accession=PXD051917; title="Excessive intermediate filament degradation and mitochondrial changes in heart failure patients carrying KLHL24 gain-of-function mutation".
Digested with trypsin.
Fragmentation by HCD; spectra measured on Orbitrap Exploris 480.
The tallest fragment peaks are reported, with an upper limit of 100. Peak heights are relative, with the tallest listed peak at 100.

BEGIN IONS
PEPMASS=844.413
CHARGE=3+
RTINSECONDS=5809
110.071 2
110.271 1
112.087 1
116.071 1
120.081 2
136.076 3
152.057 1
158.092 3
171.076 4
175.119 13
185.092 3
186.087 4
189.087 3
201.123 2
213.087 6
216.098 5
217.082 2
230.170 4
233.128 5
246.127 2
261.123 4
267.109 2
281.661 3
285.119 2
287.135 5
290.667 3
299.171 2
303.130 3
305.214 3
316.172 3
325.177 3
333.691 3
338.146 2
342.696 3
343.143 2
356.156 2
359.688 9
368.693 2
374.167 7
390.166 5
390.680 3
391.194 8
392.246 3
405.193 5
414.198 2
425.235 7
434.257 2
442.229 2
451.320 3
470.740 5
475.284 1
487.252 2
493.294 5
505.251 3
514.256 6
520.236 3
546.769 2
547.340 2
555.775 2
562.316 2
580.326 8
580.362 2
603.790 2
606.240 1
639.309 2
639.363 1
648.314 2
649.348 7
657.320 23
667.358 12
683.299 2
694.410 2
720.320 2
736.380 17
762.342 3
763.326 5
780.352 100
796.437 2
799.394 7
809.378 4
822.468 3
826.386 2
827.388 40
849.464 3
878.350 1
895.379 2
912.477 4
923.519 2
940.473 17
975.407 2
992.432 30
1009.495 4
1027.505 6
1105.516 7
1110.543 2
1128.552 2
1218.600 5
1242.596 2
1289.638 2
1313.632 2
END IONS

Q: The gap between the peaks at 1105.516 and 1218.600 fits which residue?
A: Here the gap is 113.084, a match for leucine or isoleucine (L/I) with its residue mass of 113.084.

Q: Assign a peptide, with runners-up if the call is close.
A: [TMTpro]-STSSC[Carbamidomethyl]ISTNALLPDPYESER (confidence 0.99)

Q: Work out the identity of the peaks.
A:
Imm-R-NH3: 112.087
Imm-Y: 136.076
y1-NH3: 158.092
internal TS-H2O: 171.076
y1: 175.119
internal PD-CO: 185.092
internal NA: 186.087
internal TS: 189.087
internal IS: 201.123
internal PD: 213.087
internal TN: 216.098
internal ES: 217.082
internal PY-CO: 233.128
internal PY: 261.123
internal STN-H2O: 285.119
y2-NH3: 287.135
internal NAL: 299.171
internal STN: 303.130
whole tag: 305.214
y3-NH3: 374.167
internal PYE: 390.166
y6^2: 390.680
y3: 391.194
b1: 392.246
b2-H2O: 475.284
b2: 493.294
y4: 520.236
b3-H2O: 562.316
b3: 580.326
internal PYESE: 606.240
a4: 639.363
b4-H2O: 649.348
b4: 667.358
y5: 683.299
y6-H2O: 762.342
y6-NH3: 763.326
y6: 780.352
a5: 799.394
b5-H2O: 809.378
b5: 827.388
y7-NH3: 878.350
y7: 895.379
a6: 912.477
b6: 940.473
y8-NH3: 975.407
y8: 992.432
b7-H2O: 1009.495
b7: 1027.505
y9: 1105.516
b8-H2O: 1110.543
b8: 1128.552
y10: 1218.600
b9: 1242.596
y11: 1289.638
b10: 1313.632